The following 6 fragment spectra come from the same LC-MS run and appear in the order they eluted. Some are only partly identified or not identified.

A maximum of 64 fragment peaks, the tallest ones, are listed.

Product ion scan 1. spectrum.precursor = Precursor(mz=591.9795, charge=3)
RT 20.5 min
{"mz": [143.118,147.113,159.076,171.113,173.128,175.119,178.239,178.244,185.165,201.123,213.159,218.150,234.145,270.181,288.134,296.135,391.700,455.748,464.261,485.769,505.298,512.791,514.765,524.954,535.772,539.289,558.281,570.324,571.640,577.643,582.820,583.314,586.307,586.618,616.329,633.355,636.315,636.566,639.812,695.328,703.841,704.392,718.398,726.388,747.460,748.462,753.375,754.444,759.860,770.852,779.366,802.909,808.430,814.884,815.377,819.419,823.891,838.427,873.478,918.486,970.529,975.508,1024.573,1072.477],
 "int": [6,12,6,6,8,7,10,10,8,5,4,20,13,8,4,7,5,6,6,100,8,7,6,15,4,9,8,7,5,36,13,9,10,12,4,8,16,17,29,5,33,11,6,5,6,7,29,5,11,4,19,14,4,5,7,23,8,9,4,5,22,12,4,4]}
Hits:
1) SAHK(+43.01)GFKGVDAQGTLSK, probability 0.35
2) SAHKGFK(+43.01)GVDAQGTLSK, probability 0.35
3) (+43.01)-SAHKGFKGVDAQGTLSK, probability 0.20
4) something unlisted, probability 0.10
The site of the modification is ambiguous.
Source protein: Myelin basic protein (MBP, P02686)
Fragment assignments (top candidate): {"y1+": 147.11, "b2+": 159.08, "y2+": 234.15, "b3+": 296.14, "b7-NH3++": 391.70, "y5+": 505.30, "b10++": 535.77, "y15+++": 539.29, "precursor-NH3+++": 586.31, "y6-NH3+": 616.33, "y6+": 633.36, "y7+": 704.39, "y15++": 808.43, "y8+": 819.42, "b8-H2O+": 838.43, "y9+": 918.49, "y10+": 975.51}

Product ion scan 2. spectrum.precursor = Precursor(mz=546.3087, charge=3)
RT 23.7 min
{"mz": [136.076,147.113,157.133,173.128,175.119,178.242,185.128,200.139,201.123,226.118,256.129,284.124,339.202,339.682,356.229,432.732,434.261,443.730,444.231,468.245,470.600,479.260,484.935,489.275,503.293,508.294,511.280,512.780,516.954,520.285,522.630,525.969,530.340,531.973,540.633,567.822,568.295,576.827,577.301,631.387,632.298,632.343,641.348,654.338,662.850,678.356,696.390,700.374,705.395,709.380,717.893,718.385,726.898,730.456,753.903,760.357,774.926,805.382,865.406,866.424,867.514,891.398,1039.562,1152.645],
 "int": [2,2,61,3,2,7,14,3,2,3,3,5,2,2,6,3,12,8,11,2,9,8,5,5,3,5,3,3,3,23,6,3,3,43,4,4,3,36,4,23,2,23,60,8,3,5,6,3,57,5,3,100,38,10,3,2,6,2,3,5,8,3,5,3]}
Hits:
1) AIK(+43.01)ELGDHVTNLRK, probability 0.90
Monoisotopic mass: 1635.9057 Da | Source protein: Ferritin heavy chain (FTH1, P02794) | Residues whose order the peaks leave open: G6-D7, N11-R13
Fragment assignments: {"y1+": 147.11, "a2+": 157.13, "VT-CO internal": 173.13, "b2+": 185.13, "y3-NH3++": 200.14, "VT internal": 201.12, "b3-NH3+": 339.20, "b3+": 356.23, "y7++": 434.26, "b4-NH3+": 468.25, "y12+++": 484.94, "y9-H2O++": 511.28, "y9++": 520.29, "y13+++": 522.63, "y4+": 530.34, "precursor-NH3+++": 540.63, "y10-H2O++": 567.82, "y10++": 576.83, "y5+": 631.39, "y11-H2O++": 632.34, "y11++": 641.35, "y12-H2O++": 717.89, "y12-NH3++": 718.39, "y12++": 726.90, "y6+": 730.46, "y13-NH3++": 774.93, "y7+": 867.51, "y9+": 1039.56, "y10+": 1152.65}

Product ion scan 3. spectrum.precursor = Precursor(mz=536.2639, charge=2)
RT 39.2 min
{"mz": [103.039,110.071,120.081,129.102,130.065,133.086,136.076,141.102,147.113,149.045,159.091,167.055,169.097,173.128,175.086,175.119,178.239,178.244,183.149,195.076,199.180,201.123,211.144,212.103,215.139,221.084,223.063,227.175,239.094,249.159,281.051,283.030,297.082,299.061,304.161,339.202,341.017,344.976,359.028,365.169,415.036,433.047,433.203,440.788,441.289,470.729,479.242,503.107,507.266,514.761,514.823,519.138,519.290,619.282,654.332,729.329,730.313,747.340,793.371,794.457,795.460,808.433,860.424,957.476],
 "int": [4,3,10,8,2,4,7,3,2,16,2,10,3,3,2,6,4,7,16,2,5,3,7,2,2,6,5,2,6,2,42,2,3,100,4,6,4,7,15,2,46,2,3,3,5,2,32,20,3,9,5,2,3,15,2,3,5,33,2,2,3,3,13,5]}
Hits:
1) (+43.01)-APIQWEER, probability 0.90
Monoisotopic mass: 1070.5145 Da | Source protein: Isocitrate dehydrogenase [NAD] subunit alpha, mitochondrial (IDH3A, P50213) | Residues whose order the peaks leave open: none
Fragment assignments: {"Imm-W": 159.09, "y1+": 175.12, "b2+": 212.10, "y2+": 304.16, "PIQ internal": 339.20, "y5-H2O++": 365.17, "y3+": 433.20, "y7-NH3++": 470.73, "y7++": 479.24, "y4+": 619.28, "y5-H2O+": 729.33, "y5-NH3+": 730.31, "y5+": 747.34, "y6+": 860.42, "y7+": 957.48}

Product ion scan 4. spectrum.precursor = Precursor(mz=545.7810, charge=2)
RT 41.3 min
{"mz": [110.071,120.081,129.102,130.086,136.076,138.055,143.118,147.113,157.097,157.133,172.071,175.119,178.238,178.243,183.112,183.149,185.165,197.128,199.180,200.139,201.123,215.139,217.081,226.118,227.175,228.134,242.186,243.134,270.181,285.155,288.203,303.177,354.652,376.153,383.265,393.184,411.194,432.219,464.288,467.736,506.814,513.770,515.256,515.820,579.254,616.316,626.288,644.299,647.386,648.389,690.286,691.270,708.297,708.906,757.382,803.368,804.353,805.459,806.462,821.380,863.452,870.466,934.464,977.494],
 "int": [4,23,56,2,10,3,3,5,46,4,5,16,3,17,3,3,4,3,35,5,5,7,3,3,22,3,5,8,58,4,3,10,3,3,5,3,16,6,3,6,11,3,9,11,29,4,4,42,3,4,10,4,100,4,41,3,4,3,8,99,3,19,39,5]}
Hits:
1) (+43.01)-LLIEM(+15.99)EQR, probability 0.80
2) something unlisted, probability 0.20
Fragment assignments: {"a1+": 129.10, "b1+": 157.10, "y1+": 175.12, "LI-CO internal": 199.18, "IE-CO internal": 215.14, "LI internal": 227.18, "a2+": 242.19, "IE internal": 243.13, "b2+": 270.18, "y2+": 303.18, "y5++": 354.65, "b3+": 383.27, "y6++": 411.19, "y3+": 432.22, "y7++": 467.74, "y4-CH4SO+": 515.26, "y4+": 579.25, "y5-CH4SO+": 644.30, "y5-H2O+": 690.29, "y5-NH3+": 691.27, "y5+": 708.30, "y6-CH4SO+": 757.38, "y6-H2O+": 803.37, "y6-NH3+": 804.35, "y6+": 821.38, "y7-CH4SO+": 870.47, "y7+": 934.46}

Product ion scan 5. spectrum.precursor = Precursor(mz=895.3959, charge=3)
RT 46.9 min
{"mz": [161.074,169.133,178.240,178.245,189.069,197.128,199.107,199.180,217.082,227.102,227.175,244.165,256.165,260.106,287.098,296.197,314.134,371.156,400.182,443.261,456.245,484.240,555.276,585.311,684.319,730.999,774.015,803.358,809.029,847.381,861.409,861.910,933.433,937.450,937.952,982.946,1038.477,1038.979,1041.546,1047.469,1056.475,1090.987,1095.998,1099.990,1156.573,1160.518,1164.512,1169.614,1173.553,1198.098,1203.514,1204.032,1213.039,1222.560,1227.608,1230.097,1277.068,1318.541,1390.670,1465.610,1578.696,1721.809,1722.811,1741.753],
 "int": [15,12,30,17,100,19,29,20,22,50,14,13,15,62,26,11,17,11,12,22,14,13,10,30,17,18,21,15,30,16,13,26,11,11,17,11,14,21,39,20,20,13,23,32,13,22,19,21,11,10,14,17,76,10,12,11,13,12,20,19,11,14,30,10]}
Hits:
1) MGAPESGLAEYLFDKHTLGDSDN(+0.98)ES, probability 0.80
2) something unlisted, probability 0.20
Fragment assignments: {"a2+": 161.07, "b2+": 189.07, "y2-H2O+": 217.08, "b3+": 260.11, "PES internal": 314.13, "PESG internal": 371.16, "PESGL internal": 484.24, "PESGLA internal": 555.28, "y22+++": 809.03, "y19-H2O++": 1047.47, "y19++": 1056.48, "y20-H2O++": 1090.99, "y20++": 1099.99, "y21++": 1164.51, "y11+": 1203.51, "y22-H2O++": 1204.03, "y22++": 1213.04, "y24++": 1277.07, "y12+": 1318.54, "y13+": 1465.61, "y14+": 1578.70, "y15+": 1741.75}

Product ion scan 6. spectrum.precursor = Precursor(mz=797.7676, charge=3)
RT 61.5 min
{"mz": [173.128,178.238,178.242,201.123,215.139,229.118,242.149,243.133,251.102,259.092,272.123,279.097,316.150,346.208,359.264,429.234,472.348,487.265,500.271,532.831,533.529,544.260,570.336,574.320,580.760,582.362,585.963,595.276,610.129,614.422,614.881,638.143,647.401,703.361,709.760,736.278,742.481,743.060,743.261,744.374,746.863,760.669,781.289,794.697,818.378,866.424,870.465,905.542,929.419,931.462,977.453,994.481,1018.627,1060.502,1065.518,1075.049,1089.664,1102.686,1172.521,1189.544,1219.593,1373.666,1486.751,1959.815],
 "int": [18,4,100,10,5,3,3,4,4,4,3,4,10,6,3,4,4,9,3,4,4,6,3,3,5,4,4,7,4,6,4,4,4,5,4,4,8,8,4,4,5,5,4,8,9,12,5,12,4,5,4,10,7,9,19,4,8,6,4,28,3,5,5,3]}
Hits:
1) (+43.01)-FRLENDLEELALYQIQLLK, probability 0.65
2) something unlisted, probability 0.35
Fragment assignments: {"b9++": 595.28, "y5+": 614.42, "y6+": 742.48, "b6+": 818.38, "y7+": 905.54, "b7+": 931.46, "y8+": 1018.63, "b8+": 1060.50, "y9+": 1089.66, "b9-NH3+": 1172.52, "b9+": 1189.54, "b11+": 1373.67, "b12+": 1486.75}

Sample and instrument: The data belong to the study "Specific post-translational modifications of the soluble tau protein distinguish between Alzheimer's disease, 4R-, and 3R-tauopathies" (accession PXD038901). organism=Homo sapiens. Recorded for this sample: material: post mortem brain cortex. The sample was digested using trypsin. MS2 spectra: HCD, acquired on Orbitrap Fusion Lumos.